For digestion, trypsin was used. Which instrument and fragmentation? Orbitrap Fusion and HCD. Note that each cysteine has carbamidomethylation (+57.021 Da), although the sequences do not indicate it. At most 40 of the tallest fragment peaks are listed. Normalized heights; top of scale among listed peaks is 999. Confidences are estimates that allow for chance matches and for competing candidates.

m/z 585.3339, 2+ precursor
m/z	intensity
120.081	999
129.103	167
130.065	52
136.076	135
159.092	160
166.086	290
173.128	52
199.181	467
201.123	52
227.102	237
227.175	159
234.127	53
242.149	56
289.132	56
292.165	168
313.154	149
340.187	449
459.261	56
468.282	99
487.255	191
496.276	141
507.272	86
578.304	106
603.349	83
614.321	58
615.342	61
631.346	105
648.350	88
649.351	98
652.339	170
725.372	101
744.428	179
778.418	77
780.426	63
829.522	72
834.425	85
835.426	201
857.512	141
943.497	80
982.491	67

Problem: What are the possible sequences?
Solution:
1. LIYKPEIFF	near certain, 99%

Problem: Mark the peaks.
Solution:
| m/z | ion |
|---|---|
| 120.081 | imm(F) |
| 136.076 | imm(Y) |
| 166.086 | y1 |
| 199.181 | a2 |
| 227.102 | PE internal |
| 227.175 | b2 |
| 292.165 | YK internal |
| 313.154 | y2 |
| 340.187 | PEI internal |
| 468.282 | KPEI internal |
| 487.255 | PEIF internal |
| 652.339 | y5 |
| 744.428 | b6 |
| 780.426 | y6 |
| 829.522 | a7 |
| 857.512 | b7 |
| 943.497 | y7 |